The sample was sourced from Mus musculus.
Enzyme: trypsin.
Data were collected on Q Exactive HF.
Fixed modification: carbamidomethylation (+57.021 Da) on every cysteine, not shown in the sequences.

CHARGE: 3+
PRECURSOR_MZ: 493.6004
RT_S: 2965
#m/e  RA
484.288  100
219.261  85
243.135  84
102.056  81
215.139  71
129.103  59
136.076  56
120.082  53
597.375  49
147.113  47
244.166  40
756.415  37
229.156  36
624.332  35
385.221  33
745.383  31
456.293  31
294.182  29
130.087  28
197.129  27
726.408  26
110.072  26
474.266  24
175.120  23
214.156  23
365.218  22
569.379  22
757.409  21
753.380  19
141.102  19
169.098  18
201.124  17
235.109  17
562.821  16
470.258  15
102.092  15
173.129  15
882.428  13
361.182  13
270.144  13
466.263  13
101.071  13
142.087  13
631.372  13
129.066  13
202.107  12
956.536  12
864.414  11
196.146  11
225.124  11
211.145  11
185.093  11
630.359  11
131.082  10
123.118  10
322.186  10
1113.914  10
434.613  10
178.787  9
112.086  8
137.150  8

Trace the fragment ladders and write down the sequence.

The 3+ precursor at m/z 493.6004 corresponds to a neutral mass of 1477.779 Da.

Take water plus a proton (19.018) as the start and read the y series from the C-terminus:
y1 147.113: +128.095 = K
y2 294.182: +147.069 = F
y3 365.218: +71.036 = A
y4 466.263: +101.045 = T
y6 624.332: +158.069 = perhaps A + S, or G + T (order unknown)
y7 753.380: +129.048 = E
y8 882.428: +129.048 = E
MH+ exceeds the last y ion by 596.36, corresponding to unidentified residues

The b ladder begins at 1.007 (a proton) and is read from the N-terminus:
b(n) 385.221: +384.214 = unidentified residues
b(n) 484.288: +99.067 = V
b(n) 597.375: +113.087 = L/I
b(n) 726.408: +129.033 = E

Combined: [384.214 Da]VLEE[158.069 Da]TAFK. These steps give only the mass of each gap. Any L could be I.

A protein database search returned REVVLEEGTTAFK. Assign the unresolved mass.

384.214 = REV (calculated 384.212)
158.069 = GT (calculated 158.069)
Its calculated mass is 1477.778 Da, and the precursor gives 1477.779.

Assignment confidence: 99%
Fragment ions:
Imm-E 102.056
Imm-R-NH3 112.086
Imm-F 120.082
y1-H2O 129.103
y1-NH3 130.087
y1 147.113
y4-NH3++ 225.124
y2 294.182
y3 365.218
b3 385.221
a4 456.293
y4 466.263
b4 484.288
a5 569.379
b5 597.375
y6 624.332
b6 726.408
y7 753.380
y8-H2O 864.414
y8 882.428
Likely also present: QLDGVLGER (2+), giving y1 175.120, y3 361.182, y4 474.266, y6 630.359, y7 745.383